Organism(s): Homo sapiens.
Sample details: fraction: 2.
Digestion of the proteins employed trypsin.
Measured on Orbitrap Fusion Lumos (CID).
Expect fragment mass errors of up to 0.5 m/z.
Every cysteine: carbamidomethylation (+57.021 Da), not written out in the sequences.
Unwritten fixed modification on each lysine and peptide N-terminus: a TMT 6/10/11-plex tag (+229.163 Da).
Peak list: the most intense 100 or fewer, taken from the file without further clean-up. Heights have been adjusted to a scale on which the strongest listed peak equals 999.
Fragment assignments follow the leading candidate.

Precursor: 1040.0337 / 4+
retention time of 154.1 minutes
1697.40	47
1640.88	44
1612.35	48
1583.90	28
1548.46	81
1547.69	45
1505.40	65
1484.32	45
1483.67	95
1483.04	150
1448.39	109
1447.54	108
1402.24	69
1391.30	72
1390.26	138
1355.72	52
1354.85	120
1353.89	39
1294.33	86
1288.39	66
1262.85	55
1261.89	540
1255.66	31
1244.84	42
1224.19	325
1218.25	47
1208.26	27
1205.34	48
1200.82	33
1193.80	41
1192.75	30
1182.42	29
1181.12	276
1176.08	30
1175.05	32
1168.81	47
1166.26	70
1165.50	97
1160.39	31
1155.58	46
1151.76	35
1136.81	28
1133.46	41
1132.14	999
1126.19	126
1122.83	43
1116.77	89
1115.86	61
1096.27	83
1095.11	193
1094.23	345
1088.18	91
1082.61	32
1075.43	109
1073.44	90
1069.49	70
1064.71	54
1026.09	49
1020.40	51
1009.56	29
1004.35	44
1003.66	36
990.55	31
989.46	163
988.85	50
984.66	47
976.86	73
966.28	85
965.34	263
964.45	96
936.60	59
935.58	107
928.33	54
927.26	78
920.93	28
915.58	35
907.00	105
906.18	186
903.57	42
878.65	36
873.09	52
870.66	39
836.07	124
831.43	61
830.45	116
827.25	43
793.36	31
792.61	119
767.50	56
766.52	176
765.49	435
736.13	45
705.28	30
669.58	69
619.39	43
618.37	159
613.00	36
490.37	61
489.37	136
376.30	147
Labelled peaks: y1 = 376.30, y2 = 489.37, y3 = 618.37, y4 = 765.49, y5 = 878.65, y6 = 935.58, y7 = 1064.71, y8 = 1193.80, y16²⁺ = 1165.50, y17²⁺ = 1200.82, b6 = 830.45, b9 = 1155.58, b13 = 1583.90, b13²⁺ = 792.61, b14²⁺ = 836.07, b17²⁺ = 964.45, b23²⁺ = 1447.54, b24²⁺ = 1483.04, b16-H2O²⁺ = 906.18, y2 M+1 = 490.37, y3 M+1 = 619.39, y4 M+1 = 766.52, b6 M+1 = 831.43, y6 M+1 = 936.60
Peptide matches: {"TAQDANPLDSIDLSSAVFDCKADAEEGIFEIK": 0.99}
Theoretical neutral mass: 4156.1131 Da
Precursor error: -1.8 ppm
Intensity explained: 27%
Backbone bonds with an ion: 16 of 31
Measured neutral mass: 4156.106 Da
Order taken from the database: T1-N6, P7-D9, S10-L13, F18-D23